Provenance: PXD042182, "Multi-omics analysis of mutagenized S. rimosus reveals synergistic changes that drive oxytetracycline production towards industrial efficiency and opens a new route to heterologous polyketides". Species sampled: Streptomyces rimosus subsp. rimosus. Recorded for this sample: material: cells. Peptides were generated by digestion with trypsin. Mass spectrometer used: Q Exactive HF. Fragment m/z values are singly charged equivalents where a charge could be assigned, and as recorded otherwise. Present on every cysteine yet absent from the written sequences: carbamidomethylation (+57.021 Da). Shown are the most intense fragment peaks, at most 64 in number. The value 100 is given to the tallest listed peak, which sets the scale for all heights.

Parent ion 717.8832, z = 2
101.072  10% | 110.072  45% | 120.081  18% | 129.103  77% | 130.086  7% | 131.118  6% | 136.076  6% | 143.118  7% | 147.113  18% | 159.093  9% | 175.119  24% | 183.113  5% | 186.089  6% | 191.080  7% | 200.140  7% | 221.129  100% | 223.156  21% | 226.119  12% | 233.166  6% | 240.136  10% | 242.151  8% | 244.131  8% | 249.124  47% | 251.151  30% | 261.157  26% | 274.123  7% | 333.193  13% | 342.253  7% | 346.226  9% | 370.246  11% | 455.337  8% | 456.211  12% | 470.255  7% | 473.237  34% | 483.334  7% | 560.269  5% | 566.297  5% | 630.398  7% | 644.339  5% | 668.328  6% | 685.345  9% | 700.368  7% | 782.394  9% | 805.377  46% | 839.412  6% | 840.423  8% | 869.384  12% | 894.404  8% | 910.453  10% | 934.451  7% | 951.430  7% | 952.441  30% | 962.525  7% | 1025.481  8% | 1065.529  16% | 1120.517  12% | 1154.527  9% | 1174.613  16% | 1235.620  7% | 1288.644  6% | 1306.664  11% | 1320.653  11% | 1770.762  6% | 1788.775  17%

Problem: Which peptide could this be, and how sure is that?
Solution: KAGLLFSGTSPDNK [very strong]

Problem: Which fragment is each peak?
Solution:
ion	m/z
y1	147.113
y2	261.157
y4	473.237
y5	560.269
y8	805.377
y9	952.441
y10	1065.529
y12	1235.620
y13	1306.664
b2	200.140
b4	370.246
b5	483.334
b6	630.398
b10	962.525
b12	1174.613
b13	1288.644
y1-H2O	129.103
y1-NH3	130.086
y2-NH3	244.131
y4-NH3	456.211
b2-NH3	183.113
b3-NH3	240.136
a4	342.253
a5	455.337
internal AGL	242.151
F immonium	120.081

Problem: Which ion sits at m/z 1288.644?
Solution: Peak at m/z 1288.644, assigned b13: the first 13 residues (KAGLLFSGTSPDN), charge 1+.

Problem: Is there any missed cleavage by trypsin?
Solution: 1 missed: after K1.

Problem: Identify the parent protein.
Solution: CTP synthase (pyrG, A0ABY3ZAP3), residues 487 to 500.